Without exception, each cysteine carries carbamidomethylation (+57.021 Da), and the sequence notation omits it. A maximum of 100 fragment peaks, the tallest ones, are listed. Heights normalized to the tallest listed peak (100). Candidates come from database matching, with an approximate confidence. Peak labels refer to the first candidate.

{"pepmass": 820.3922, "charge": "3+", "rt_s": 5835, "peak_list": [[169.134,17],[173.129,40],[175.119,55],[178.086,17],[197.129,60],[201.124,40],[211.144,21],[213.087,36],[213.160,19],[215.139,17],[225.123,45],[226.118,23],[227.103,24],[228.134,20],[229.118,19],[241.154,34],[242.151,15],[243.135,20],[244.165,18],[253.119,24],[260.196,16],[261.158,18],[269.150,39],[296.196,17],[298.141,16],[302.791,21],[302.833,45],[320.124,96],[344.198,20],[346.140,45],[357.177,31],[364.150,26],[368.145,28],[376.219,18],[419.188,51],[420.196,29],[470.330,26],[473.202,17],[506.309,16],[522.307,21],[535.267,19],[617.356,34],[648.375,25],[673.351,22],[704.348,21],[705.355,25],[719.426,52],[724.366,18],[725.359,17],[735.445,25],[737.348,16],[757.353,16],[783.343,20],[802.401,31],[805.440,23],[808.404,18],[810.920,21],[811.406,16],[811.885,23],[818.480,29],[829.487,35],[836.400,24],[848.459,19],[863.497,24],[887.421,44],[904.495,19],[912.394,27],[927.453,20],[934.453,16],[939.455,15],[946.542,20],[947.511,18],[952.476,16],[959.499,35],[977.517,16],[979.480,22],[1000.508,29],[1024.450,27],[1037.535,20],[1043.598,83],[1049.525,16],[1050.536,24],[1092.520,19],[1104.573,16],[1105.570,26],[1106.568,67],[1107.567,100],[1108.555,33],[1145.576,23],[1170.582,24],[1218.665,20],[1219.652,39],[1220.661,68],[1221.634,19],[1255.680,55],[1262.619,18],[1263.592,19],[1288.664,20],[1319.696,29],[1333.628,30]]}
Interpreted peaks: {"y2 +PK": 244.165, "y6": 724.366, "y7 +Y": 887.421, "y8 +L": 1000.508, "y10 +DF": 1262.619, "y11 +A": 1333.628, "b2 +(+26)-IE": 269.150, "b7": 783.343, "b8 +E": 912.394, "a2": 241.154}
Proposed peptide: (+26)-IEIDNGDELTADFLYDEVHPK 35%
Precursor neutral mass: 2458.155 Da

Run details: Biological source: Mus musculus. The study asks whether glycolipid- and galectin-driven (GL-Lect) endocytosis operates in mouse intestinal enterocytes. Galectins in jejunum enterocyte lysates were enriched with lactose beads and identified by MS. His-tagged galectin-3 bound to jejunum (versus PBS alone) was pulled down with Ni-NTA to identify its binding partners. Sample details: strain: C57BL/6; material: jejunum enterocytes. Protein cleavage by trypsin. Spectra were acquired by HCD fragmentation.